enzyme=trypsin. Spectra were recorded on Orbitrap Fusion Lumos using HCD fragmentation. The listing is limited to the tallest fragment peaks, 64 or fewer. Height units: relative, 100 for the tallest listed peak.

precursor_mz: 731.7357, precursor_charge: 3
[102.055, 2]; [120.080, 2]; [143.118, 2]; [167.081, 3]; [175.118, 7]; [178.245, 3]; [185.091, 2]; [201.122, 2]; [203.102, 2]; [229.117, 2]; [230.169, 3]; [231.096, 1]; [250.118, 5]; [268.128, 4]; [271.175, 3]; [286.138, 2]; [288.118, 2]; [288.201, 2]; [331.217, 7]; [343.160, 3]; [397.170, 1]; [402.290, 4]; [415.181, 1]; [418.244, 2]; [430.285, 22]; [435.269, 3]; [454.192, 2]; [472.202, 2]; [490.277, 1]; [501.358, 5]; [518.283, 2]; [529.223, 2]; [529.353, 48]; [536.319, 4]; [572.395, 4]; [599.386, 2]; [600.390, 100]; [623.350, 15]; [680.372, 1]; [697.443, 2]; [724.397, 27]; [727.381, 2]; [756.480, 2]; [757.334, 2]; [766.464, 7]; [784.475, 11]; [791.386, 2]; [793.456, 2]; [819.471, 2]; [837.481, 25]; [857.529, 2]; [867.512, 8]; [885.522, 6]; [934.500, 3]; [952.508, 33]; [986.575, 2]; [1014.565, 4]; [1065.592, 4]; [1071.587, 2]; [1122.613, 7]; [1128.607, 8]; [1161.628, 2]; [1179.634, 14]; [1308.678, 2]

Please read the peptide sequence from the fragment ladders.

Precursor (3+) at m/z 731.7357: neutral mass 2192.185 Da.

Start at 19.018 (water plus a proton) and follow the y series from the C-terminus:
y1 175.118: +156.100 = R
y2 288.201: +113.083 = L/I
y3 435.269: +147.068 = F
y4 536.319: +101.050 = T
y5 623.350: +87.031 = S
y6 724.397: +101.047 = T
y7 837.481: +113.084 = L/I
y8 952.508: +115.027 = perhaps D
y9 1065.592: +113.084 = L/I
y10 1122.613: +57.021 = G
y11 1179.634: +57.021 = G
y12 1308.678: +129.044 = E
Remainder from the last y ion to MH+: 884.51 = an unresolved gap

b ladder as read from the N-terminus, with a proton (1.007) as the base:
b1 331.217: +330.210 = T with the terminal +229.16
b2 430.285: +99.068 = V
b3 529.353: +99.068 = V
b4 600.390: +71.037 = A
b5 697.443: +97.053 = P
b6 784.475: +87.032 = S
b7 885.522: +101.047 = T
b8 1014.565: +129.043 = E
b9 1071.587: +57.022 = G
b10 1128.607: +57.020 = G

Sequence with mass gaps: [+229.1629]-TVVAPSTEGGL{115.027}LTSTFLR. Any L could be I.

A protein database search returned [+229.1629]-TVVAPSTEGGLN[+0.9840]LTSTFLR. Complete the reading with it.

115.027 Da is N[+0.9840], whose residues add up to 115.027.
The peptide's calculated mass is 2192.189 Da.

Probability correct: 99%
Explained peaks: 175.118: y1; 288.201: y2; 435.269: y3; 536.319: y4; 623.350: y5; 724.397: y6; 837.481: y7; 952.508: y8; 1065.592: y9; 1122.613: y10; 1179.634: y11; 1308.678: y12; 331.217: b1; 430.285: b2; 529.353: b3; 600.390: b4; 697.443: b5; 784.475: b6; 885.522: b7; 1014.565: b8; 1071.587: b9; 1128.607: b10; 271.175: y2-17; 418.244: y3-17; 819.471: y7-18; 934.500: y8-18; 1161.628: y11-18; 766.464: b6-18; 867.512: b7-18; 402.290: a2; 501.358: a3; 572.395: a4; 756.480: a6; 857.529: a7; 986.575: a8; 167.081: PS-18 internal; 185.091: PS internal; 201.122: LN[+0.9840]-28 internal; 203.102: TE-28 internal; 229.117: LN[+0.9840] internal; 231.096: TE internal; 268.128: PST-18 internal; 286.138: PST internal; 288.118: TEG internal; 343.160: GGLN[+0.9840] internal; 415.181: PSTE internal; 472.202: PSTEG internal; 529.223: PSTEGG internal; 102.055: E immonium; 120.080: F immonium; 230.169: whole tag